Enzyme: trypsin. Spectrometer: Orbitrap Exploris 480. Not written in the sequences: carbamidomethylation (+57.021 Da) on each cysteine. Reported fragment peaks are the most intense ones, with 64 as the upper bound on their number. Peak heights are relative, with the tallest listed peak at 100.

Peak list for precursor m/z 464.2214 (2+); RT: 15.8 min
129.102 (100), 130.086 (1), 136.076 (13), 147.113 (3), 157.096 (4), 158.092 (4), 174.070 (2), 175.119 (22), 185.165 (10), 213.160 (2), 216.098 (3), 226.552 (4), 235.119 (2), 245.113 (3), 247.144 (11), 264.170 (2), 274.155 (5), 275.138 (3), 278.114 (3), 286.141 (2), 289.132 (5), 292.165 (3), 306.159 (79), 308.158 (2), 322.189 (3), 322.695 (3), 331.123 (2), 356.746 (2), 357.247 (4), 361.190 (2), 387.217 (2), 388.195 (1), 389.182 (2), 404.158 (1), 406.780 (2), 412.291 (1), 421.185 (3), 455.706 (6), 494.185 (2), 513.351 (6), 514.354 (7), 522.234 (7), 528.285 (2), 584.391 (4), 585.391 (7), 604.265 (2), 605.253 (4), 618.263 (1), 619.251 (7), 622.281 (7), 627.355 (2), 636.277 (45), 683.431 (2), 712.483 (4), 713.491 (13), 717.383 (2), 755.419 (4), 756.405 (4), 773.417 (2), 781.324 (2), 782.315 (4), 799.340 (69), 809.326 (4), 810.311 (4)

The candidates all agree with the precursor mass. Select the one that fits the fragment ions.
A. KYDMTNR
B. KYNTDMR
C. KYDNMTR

Answer: B

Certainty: almost certain
What each peak is:
* 175.119 = y1 +R
* 306.159 = y2 +M
* 421.185 = y3 +D
* 522.234 = y4 +T
* 636.277 = y5 +N
* 799.340 = y6 +Y
* 292.165 = b2 +KY
* 622.281 = b5 +NTD
* 158.092 = y1-NH3
* 289.132 = y2-NH3
* 404.158 = y3-NH3
* 618.263 = y5-H2O
* 619.251 = y5-NH3
* 781.324 = y6-H2O
* 782.315 = y6-NH3
* 274.155 = b2-H2O
* 275.138 = b2-NH3
* 388.195 = b3-H2O
* 389.182 = b3-NH3
* 605.253 = b5-NH3
* 264.170 = a2
* 455.706 = precursor-NH3 2+
* 216.098 = int NT
* 278.114 = int YN
* 331.123 = int NTD
* 494.185 = int YNTD
* 136.076 = immonium Y